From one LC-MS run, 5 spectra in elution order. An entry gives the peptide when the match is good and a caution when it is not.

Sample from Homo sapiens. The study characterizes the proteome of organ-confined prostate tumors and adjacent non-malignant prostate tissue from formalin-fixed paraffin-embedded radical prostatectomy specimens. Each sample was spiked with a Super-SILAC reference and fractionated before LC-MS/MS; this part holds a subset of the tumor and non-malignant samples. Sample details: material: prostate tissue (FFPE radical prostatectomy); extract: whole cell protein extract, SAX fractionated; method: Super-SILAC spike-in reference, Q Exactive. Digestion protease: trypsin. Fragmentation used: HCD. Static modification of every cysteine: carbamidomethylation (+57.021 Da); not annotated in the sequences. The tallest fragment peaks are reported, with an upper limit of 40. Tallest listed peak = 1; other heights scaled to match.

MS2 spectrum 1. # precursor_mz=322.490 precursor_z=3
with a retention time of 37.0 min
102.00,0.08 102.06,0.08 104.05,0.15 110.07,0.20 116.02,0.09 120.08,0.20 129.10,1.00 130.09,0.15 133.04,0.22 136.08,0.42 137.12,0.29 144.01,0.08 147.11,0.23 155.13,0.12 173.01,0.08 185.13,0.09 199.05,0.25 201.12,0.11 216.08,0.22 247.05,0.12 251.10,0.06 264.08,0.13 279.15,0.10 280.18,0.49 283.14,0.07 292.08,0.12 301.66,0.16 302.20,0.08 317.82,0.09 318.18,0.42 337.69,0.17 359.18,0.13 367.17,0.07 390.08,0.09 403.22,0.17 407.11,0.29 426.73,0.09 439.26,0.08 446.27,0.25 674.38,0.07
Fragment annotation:
147.11: y1 +K
318.18: y3 +GN
446.27: y4 +K
280.18: y5^2+ +L
674.38: y6 +D
337.69: y6^2+
403.22: y7^2+ +M
292.08: b2 +CM
407.11: b3 +D
129.10: y1-H2O
130.09: y1-NH3
133.04: a1
264.08: a2
104.05: imm. M
Possible identities:
  CMDLKGNK (near certain)
Monoisotopic mass: 964.4470 Da | Cleavages seen: 6 of 7 | Observed mass: 964.448 Da

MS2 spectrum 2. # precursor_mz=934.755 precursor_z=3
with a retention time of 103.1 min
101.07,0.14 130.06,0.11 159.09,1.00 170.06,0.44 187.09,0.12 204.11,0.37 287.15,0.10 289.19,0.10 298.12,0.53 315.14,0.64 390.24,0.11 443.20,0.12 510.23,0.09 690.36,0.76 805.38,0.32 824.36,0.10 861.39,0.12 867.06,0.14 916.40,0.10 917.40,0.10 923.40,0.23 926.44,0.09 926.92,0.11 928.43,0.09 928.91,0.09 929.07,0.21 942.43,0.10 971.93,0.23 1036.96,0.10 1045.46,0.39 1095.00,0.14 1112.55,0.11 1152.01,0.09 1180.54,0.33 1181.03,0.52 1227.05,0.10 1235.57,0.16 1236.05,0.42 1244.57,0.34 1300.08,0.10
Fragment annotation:
928.43: y7
1112.55: y9 +AL
971.93: y16^2+
1045.46: y17^2+ +F
1095.00: y18^2+ +V
1152.01: y19^2+ +N
1180.54: y20^2+ +G
1244.57: y21^2+ +Q
315.14: b2 +WQ
443.20: b3 +Q
1036.96: y17-NH3^2+
1236.05: y21-NH3^2+
1300.08: y22-NH3^2+
298.12: b2-NH3
928.91: b16-H2O^2+
287.15: a2
929.07: precursor-NH3^3+
101.07: imm. Q
159.09: imm. W
1181.03: y20^2+ isotope
Possible identities:
  WQQGNVFSCSVMHEALHN[Deamidated]HYTQK (toss-up)
  WQQGNVFSCSVMHEALHNHYTQ[Deamidated]K (toss-up)
Observed mass: 2801.243 Da

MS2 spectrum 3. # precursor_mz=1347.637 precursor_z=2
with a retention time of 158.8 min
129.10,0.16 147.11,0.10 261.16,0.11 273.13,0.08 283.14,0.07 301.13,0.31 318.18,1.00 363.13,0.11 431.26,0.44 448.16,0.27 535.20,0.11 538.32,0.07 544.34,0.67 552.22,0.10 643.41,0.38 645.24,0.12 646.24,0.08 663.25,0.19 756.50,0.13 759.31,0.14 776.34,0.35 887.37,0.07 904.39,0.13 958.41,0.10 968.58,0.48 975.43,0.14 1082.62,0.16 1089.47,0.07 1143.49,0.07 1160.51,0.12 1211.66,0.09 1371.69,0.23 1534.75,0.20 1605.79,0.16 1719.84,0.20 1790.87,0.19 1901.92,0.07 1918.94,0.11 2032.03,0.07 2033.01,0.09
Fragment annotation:
147.11: y1 +K
261.16: y2 +N
318.18: y3 +G
431.26: y4 +I
544.34: y5 +L
643.41: y6 +V
756.50: y7 +I
968.58: y9 +PD
1082.62: y10 +N
1211.66: y11 +E
1371.69: y12 +C
1534.75: y13 +Y
1605.79: y14 +A
1719.84: y15 +N
1790.87: y16 +A
1918.94: y17 +Q
301.13: b2 +NW
448.16: b3 +M[Oxidation]
535.20: b4 +S
663.25: b5 +Q
776.34: b6 +L
904.39: b7 +Q
975.43: b8 +A
1089.47: b9 +N
1160.51: b10 +A
129.10: y1-H2O
645.24: b5-H2O
759.31: b6-NH3
887.37: b7-NH3
958.41: b8-NH3
1143.49: b10-NH3
273.13: a2
363.13: int. M[Oxidation]SQ
538.32: int. PDIVL
Possible identities:
  NWM[Oxidation]SQLQANAYCENPDIVLIGNK (near certain)
Monoisotopic mass: 2693.2578 Da | Cleavages seen: 20 of 22 | Observed mass: 2693.259 Da

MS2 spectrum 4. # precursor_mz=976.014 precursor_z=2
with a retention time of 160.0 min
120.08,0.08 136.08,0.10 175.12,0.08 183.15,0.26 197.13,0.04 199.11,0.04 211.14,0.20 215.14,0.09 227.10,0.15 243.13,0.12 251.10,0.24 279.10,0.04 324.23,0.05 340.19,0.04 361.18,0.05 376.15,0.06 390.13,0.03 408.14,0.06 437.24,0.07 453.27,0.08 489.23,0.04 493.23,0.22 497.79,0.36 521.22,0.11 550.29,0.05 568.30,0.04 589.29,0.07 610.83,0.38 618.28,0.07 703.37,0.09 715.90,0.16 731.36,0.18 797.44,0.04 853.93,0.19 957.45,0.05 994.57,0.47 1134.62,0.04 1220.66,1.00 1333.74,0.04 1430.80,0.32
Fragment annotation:
175.12: y1 +R
994.57: y9
497.79: y9^2+
1220.66: y11 +PE
610.83: y11^2+
1333.74: y12 +I
1430.80: y13 +P
715.90: y13^2+
797.44: y14^2+ +Y
243.13: b2 +LE
521.22: b4 +N[Deamidated]Y
618.28: b5 +P
731.36: b6 +I
957.45: b8 +PE
215.14: a2
493.23: a4
703.37: a6
183.15: int. PI-CO
199.11: int. PE-CO
211.14: int. PI
227.10: int. PE
251.10: int. N[Deamidated]Y-CO
279.10: int. N[Deamidated]Y
340.19: int. IPE
376.15: int. N[Deamidated]YP
390.13: int. EN[Deamidated]Y-H2O
408.14: int. EN[Deamidated]Y
437.24: int. PIPE
489.23: int. N[Deamidated]YPI
136.08: imm. Y
Possible identities:
  LEN[Deamidated]YPIPEPGPNEVLLR (very likely)
Monoisotopic mass: 1950.0098 Da | Cleavages seen: 7 of 16 | Observed mass: 1950.013 Da

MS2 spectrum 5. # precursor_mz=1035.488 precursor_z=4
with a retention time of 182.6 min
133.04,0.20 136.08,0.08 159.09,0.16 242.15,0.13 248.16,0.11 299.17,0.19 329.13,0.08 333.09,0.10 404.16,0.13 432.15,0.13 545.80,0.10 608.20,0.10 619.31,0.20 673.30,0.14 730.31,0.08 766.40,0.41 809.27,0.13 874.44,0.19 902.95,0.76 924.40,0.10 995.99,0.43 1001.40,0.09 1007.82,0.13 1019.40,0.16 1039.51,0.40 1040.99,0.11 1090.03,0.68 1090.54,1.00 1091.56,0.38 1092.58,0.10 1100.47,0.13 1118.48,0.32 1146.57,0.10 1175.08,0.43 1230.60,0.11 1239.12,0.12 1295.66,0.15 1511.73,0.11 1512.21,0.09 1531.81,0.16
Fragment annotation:
248.16: y2 +TK
545.80: y9^2+
1531.81: y13
766.40: y13^2+
874.44: y15^2+ +SE
902.95: y16^2+ +G
995.99: y17^2+ +W
1039.51: y18^2+ +S
1090.03: y19^2+ +T
1146.57: y20^2+ +I
1175.08: y21^2+ +G
1239.12: y22^2+ +Q
1295.66: y23^2+ +L
1007.82: y27^3+
608.20: b6
809.27: b9 +SGG
1019.40: b11 +PL
1118.48: b12 +V
1230.60: y22-NH3^2+
1001.40: b11-H2O
1100.47: b12-H2O
242.15: int. LQ
299.17: int. LQG
329.13: int. PCA
333.09: int. CN[Deamidated]G
432.15: int. VCN[Deamidated]G
133.04: imm. C(cam)
136.08: imm. Y
159.09: imm. W
1090.54: y19^2+ isotope
Possible identities:
  STCSGDSGGPLVCN[Deamidated]GVLQGITSWGSEPCALPERPSLYTK (likely)
  STCSGDSGGPLVCNGVLQGITSWGSEPCALPERPSLYTK with an M+1 precursor (long shot)
Observed mass: 4137.923 Da